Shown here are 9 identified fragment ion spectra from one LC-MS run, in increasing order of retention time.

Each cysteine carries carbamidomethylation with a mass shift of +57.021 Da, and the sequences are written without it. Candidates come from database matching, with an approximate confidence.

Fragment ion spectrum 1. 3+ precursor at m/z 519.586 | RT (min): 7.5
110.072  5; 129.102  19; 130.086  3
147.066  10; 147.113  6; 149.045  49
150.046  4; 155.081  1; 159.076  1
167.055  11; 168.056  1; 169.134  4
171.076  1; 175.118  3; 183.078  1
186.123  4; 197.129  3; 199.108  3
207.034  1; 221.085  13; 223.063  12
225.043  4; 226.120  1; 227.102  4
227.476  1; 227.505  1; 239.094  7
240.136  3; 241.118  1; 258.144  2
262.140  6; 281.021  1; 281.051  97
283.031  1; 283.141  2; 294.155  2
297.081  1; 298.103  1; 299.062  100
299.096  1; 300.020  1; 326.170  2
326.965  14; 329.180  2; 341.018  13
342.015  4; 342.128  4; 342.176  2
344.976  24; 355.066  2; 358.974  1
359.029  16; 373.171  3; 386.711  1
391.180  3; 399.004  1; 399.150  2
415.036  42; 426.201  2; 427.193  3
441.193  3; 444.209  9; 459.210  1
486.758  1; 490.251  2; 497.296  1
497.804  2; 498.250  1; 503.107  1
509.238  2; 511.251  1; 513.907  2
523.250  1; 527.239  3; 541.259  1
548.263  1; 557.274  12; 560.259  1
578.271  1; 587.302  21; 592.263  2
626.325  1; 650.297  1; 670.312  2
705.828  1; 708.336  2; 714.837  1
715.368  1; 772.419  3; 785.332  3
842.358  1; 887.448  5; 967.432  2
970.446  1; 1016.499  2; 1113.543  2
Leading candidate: KEADPEDGKPVEDK (secure)
Theoretical neutral mass: 1555.7366 Da; Backbone bonds with an ion: 13 of 13; Residues the ladder does not order: none
Peak assignments:
ion	m/z
y1+	147.113
y2+	262.140
y3+	391.180
y4+	490.251
y5+	587.302
y5++	294.155
y7+	772.419
y7++	386.711
y8+	887.448
y9+	1016.499
y10+	1113.543
y10++	557.274
y12++	650.297
y13++	714.837
b2+	258.144
b3+	329.180
b4+	444.209
b5+	541.259
b6+	670.312
b7+	785.332
b8+	842.358
b9+	970.446
b13++	705.828
y1-H2O+	129.102
y1-NH3+	130.086
y3-H2O+	373.171
y10-H2O++	548.263
b2-H2O+	240.136
b2-NH3+	241.118
b4-H2O+	426.201
b5-H2O+	523.250
precursor-NH3+++	513.907

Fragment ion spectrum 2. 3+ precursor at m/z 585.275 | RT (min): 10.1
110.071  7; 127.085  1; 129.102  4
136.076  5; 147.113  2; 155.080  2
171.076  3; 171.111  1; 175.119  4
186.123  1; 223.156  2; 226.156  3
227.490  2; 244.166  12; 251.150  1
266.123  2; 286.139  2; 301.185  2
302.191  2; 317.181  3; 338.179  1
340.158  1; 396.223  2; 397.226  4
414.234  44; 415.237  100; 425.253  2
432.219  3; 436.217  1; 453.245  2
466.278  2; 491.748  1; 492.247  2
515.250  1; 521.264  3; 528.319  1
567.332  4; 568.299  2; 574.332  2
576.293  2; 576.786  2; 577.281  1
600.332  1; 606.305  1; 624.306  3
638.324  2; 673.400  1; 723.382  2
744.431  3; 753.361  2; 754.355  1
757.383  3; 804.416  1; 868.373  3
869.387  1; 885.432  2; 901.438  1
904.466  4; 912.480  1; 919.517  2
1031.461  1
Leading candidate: VTHTGQVYDDGDYRK (probable)
Theoretical neutral mass: 1752.8067 Da; Backbone bonds with an ion: 8 of 14; Taxon: Bos taurus; Residues the ladder does not order: V1-H3, T4-Q6, G11-D12, Y13-R14
Peak assignments:
ion	m/z
y1+	147.113
y3+	466.278
y5+	638.324
y6+	753.361
y7+	868.373
y8+	1031.461
b3+	338.179
b6+	624.306
b7+	723.382
y1-H2O+	129.102
b6-H2O+	606.305
imm(H)	110.071
imm(Y)	136.076

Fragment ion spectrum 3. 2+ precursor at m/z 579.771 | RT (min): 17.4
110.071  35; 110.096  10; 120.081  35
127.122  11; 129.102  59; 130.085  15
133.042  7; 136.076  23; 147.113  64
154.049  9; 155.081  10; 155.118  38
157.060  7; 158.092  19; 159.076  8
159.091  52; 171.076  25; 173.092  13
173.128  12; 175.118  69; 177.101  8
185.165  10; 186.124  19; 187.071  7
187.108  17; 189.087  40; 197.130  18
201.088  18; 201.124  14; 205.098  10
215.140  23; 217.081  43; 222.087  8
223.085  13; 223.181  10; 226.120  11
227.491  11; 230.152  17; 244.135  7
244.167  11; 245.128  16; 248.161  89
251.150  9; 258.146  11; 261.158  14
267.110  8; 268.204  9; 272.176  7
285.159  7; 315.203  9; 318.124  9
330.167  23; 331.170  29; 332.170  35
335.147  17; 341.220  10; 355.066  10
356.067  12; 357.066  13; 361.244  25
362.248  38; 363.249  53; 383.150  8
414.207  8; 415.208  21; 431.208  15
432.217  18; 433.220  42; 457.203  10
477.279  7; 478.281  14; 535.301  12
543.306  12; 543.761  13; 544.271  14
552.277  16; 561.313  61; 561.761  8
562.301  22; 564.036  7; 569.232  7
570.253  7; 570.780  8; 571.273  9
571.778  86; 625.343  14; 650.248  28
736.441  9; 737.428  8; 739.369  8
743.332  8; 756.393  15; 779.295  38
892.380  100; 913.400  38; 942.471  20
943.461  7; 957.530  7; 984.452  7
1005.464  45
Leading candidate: SEWMNHINK (secure)
Theoretical neutral mass: 1157.5288 Da; Backbone bonds with an ion: 5 of 8; Taxon: Bos taurus; Residues the ladder does not order: S1-E2, N5-I7
Peak assignments:
ion	m/z
y1+	147.113
y2+	261.158
y5+	625.343
y6+	756.393
y7+	942.471
b2+	217.081
y1-H2O+	129.102
y1-NH3+	130.085
y6-NH3+	739.369
a2+	189.087
imm(H)	110.071
imm(W)	159.091

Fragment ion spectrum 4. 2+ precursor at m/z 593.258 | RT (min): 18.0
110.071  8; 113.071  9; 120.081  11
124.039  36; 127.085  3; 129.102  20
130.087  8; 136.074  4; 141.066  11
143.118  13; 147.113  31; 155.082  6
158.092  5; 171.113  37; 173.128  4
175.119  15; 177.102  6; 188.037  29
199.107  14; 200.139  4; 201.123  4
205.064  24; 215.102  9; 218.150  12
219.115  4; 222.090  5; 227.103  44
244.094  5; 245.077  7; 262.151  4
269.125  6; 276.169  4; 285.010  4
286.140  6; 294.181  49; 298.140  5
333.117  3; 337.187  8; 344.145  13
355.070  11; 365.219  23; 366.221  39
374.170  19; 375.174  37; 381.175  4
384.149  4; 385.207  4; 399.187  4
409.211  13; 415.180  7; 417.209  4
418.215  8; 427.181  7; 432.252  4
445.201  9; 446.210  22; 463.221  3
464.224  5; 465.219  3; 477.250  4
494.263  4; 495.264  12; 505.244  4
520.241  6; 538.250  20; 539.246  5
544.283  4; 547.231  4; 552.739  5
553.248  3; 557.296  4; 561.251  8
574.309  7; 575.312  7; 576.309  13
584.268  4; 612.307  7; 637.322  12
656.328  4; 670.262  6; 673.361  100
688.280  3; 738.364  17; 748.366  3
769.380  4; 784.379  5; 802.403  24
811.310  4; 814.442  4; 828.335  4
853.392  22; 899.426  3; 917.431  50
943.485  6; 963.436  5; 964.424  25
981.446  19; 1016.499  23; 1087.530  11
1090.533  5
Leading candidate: GM[Oxidation]QDTVEDFK (secure)
Theoretical neutral mass: 1184.5020 Da; Backbone bonds with an ion: 8 of 9; Residues the ladder does not order: G1-M2
Peak assignments:
ion	m/z
y1+	147.113
y2+	294.181
y3+	409.211
y4+	538.250
y5+	637.322
y6+	738.364
y7+	853.392
y8+	981.446
b2+	205.064
b3+	333.117
y1-H2O+	129.102
y1-NH3+	130.087
y2-H2O+	276.169
y4-H2O+	520.241
y8-H2O+	963.436
y8-NH3+	964.424
b2-CH4SO+	141.066
b3-CH4SO+	269.125
b4-CH4SO+	384.149
b6-CH4SO+	584.268
b8-CH4SO+	828.335
int(VED)	344.145
imm(F)	120.081

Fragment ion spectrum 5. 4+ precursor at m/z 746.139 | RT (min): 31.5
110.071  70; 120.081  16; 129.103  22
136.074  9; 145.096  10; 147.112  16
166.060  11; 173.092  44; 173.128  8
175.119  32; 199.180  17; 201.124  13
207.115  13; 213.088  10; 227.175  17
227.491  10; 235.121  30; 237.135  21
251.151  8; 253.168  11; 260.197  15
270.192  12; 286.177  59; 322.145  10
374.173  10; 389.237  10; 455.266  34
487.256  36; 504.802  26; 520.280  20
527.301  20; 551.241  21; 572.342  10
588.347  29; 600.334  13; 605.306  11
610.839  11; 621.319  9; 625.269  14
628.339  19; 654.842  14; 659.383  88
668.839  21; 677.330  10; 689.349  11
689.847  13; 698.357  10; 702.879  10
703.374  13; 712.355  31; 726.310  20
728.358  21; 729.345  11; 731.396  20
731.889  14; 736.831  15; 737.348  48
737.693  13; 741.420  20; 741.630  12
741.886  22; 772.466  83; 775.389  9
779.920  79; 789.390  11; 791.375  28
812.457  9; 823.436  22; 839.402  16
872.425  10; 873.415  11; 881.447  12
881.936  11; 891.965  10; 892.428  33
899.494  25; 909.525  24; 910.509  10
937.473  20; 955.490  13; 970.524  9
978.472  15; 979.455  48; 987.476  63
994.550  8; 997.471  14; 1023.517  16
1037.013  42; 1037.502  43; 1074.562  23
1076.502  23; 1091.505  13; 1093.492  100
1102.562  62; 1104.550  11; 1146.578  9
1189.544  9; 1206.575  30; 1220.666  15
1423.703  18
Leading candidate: LRPQSAQSSFPHSPGPSPDVHLATLAQR (secure)
Theoretical neutral mass: 2980.5268 Da; Backbone bonds with an ion: 16 of 27; Taxon: Bos taurus; Residues the ladder does not order: L1-R2, Q4-S9, P16-S17, P18-D19, T24-Q27
Peak assignments:
ion	m/z
y1+	175.119
y5+	588.347
y6+	659.383
y7+	772.466
y8+	909.525
y8++	455.266
y9++	504.802
y11+	1220.666
y11++	610.839
y13++	702.879
y14++	731.396
y15++	779.920
y15+++	520.280
y16++	823.436
y17++	891.965
y25+++	872.425
b2+	270.192
b9+	955.490
b10+	1102.562
b12++	668.839
b13+	1423.703
b13++	712.355
b15++	789.390
b19++	987.476
b20++	1037.013
b2-NH3+	253.168
b9-H2O+	937.473
b19-H2O++	978.472
a10+	1074.562
precursor-H2O++++	741.630
precursor-NH3++++	741.886
int(AT-CO)	145.096
int(AT)	173.092
int(PD)	213.088
int(PH)	235.121
int(VH)	237.135
int(HL)	251.151
int(LAT)	286.177
int(PGPSPD)	551.241
imm(H)	110.071
imm(F)	120.081
y13++ 13C	703.374

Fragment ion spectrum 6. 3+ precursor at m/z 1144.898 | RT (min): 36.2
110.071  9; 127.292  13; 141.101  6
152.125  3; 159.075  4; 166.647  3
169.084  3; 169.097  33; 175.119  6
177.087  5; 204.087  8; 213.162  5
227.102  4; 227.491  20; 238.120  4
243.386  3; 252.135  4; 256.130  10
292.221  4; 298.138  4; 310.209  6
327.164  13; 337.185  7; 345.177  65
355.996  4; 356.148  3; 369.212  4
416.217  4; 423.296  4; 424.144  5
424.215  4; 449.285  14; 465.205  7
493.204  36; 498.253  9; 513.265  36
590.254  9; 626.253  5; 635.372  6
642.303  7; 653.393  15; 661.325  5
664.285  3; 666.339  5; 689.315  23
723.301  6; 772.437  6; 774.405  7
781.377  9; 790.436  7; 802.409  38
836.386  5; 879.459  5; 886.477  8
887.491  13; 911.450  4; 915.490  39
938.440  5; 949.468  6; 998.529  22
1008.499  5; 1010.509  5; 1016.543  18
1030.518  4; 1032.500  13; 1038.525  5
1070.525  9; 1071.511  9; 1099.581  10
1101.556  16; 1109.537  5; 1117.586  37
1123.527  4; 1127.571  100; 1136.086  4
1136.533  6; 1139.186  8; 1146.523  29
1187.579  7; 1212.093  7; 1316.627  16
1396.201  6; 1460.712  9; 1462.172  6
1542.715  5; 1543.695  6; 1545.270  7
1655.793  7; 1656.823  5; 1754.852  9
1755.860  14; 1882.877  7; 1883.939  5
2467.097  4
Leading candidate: VLVHPPQDGEDEPELVQKEPGEPTAVEPAPASA (probable)
Theoretical neutral mass: 3431.6733 Da; Backbone bonds with an ion: 15 of 32; Taxon: Bos taurus; Residues the ladder does not order: V1-L2, V3-H4, P5-D8, G9-D11, P13-E14, Q17-E19, P20-E22, P23-V26, P30-A31, S32-A33
Peak assignments:
ion	m/z
y2+	177.087
y4+	345.177
y5+	416.217
y6+	513.265
y7+	642.303
y11+	1010.509
b2+	213.162
b4+	449.285
b8+	886.477
b11+	1187.579
b12+	1316.627
b14+	1542.715
b15+	1655.793
b16+	1754.852
b19++	1070.525
b22++	1212.093
b26++	1396.201
b27++	1460.712
y2-H2O+	159.075
y4-H2O+	327.164
int(PAS-H2O)	238.120
int(PAS)	256.130
int(EPA)	298.138
int(PAPA)	337.185
int(EPE)	356.148
int(PTAV)	369.212
int(PTAVE)	498.253
imm(H)	110.071
b16+ 13C	1755.860

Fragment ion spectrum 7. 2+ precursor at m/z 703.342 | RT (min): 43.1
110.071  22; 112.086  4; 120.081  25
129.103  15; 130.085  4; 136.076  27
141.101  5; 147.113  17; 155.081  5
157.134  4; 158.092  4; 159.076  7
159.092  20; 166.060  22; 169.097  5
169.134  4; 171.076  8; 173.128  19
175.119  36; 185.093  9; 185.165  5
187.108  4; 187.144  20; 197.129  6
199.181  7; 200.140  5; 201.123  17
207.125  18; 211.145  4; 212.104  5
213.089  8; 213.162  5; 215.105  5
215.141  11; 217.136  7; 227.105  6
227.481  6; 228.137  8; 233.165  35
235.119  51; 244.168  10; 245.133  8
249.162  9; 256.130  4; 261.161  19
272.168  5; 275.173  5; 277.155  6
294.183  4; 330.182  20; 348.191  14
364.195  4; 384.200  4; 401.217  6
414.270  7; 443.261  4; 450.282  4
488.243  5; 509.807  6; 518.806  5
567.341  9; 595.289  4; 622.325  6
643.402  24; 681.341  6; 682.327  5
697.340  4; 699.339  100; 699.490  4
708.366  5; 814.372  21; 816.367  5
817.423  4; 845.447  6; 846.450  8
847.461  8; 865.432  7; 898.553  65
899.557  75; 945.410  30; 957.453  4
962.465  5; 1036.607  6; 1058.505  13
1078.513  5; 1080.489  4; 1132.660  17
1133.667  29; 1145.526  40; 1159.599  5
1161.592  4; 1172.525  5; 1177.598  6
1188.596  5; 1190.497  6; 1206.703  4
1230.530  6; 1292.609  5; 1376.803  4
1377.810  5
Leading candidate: LFSLMDPNSPER (secure)
Theoretical neutral mass: 1404.6708 Da; Backbone bonds with an ion: 9 of 11; Taxon: Bos taurus; Residues the ladder does not order: P7-N8, P10-E11
Peak assignments:
ion	m/z
y1+	175.119
y3+	401.217
y4+	488.243
y6+	699.339
y7+	814.372
y8+	945.410
y9+	1058.505
y10+	1145.526
y11+	1292.609
b2+	261.161
b3+	348.191
y1-NH3+	158.092
y6-H2O+	681.341
y6-NH3+	682.327
b3-H2O+	330.182
b4-H2O+	443.261
a2+	233.165
imm(R-NH3)	112.086
imm(F)	120.081

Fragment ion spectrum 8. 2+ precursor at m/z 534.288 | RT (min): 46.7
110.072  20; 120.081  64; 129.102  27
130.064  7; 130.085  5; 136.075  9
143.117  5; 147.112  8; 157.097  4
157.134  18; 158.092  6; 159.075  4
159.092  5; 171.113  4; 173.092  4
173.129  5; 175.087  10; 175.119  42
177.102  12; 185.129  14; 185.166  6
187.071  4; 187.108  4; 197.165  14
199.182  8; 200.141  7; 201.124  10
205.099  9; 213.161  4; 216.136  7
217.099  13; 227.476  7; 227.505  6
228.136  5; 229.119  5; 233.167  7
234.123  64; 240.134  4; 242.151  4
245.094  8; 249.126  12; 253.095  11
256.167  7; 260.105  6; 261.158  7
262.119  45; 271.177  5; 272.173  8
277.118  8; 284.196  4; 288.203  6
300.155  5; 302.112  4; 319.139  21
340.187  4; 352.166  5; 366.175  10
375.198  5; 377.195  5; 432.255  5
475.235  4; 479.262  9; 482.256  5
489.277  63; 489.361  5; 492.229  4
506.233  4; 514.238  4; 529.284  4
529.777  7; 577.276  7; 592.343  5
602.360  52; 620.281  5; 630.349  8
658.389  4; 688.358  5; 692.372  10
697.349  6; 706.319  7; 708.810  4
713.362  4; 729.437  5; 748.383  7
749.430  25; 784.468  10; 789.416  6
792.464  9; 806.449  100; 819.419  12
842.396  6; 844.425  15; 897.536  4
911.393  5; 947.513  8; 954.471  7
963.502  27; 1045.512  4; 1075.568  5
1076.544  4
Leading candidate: NFGFLGGSLR (secure)
Theoretical neutral mass: 1066.5560 Da; Backbone bonds with an ion: 7 of 9; Taxon: Bos taurus; Residues the ladder does not order: N1-F2, G7-S8
Peak assignments:
ion	m/z
y1+	175.119
y2+	288.203
y4+	432.255
y5+	489.277
y6+	602.360
y7+	749.430
y8+	806.449
b2+	262.119
b3+	319.139
y1-NH3+	158.092
y2-NH3+	271.177
y8-NH3+	789.416
b2-NH3+	245.094
b3-NH3+	302.112
a2+	234.123
int(LG-CO)	143.117
int(LG)	171.113
int(SL-CO)	173.129
int(SL)	201.124
int(LGG)	228.136
int(FL-CO)	233.167
int(FL)	261.158
int(FGF)	352.166
imm(F)	120.081

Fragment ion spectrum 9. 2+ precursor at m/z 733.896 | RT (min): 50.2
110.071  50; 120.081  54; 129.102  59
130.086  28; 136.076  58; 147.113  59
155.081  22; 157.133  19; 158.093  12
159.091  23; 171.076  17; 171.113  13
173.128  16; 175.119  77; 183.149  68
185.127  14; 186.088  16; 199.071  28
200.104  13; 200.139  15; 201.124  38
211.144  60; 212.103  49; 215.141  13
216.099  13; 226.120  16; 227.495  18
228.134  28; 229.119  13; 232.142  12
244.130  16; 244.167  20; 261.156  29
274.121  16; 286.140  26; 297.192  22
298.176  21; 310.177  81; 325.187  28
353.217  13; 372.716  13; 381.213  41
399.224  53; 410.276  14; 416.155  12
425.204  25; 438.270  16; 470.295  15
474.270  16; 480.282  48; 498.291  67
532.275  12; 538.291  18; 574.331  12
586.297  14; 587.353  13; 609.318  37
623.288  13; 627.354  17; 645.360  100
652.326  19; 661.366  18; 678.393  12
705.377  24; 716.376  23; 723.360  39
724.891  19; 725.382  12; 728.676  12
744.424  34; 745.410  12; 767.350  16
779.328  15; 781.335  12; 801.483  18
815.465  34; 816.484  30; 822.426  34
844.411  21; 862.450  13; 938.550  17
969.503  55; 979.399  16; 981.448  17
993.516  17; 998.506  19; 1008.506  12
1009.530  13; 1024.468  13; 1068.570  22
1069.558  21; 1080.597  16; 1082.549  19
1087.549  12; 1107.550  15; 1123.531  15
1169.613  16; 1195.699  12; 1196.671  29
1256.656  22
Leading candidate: DWGGLHTILGGVNK (secure)
Theoretical neutral mass: 1465.7678 Da; Backbone bonds with an ion: 9 of 13; Taxon: Bos taurus; Residues the ladder does not order: D1-G4
Peak assignments:
ion	m/z
y1+	147.113
y2+	261.156
y5+	474.270
y6+	587.353
y8+	801.483
y9+	938.550
b4+	416.155
b7+	767.350
b9+	993.516
b11+	1107.550
y1-H2O+	129.102
y1-NH3+	130.086
y2-NH3+	244.130
y12-H2O++	574.331
b13-NH3++	652.326
a2+	274.121
precursor-H2O++	724.891
precursor-NH3++	725.382
imm(H)	110.071
imm(W)	159.091

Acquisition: Taxonomy: Bos taurus. Recorded for this sample: strain: Holstein; material: rumen epithelium. The protein sample was treated with trypsin for digestion. Measured on Q Exactive HF (HCD).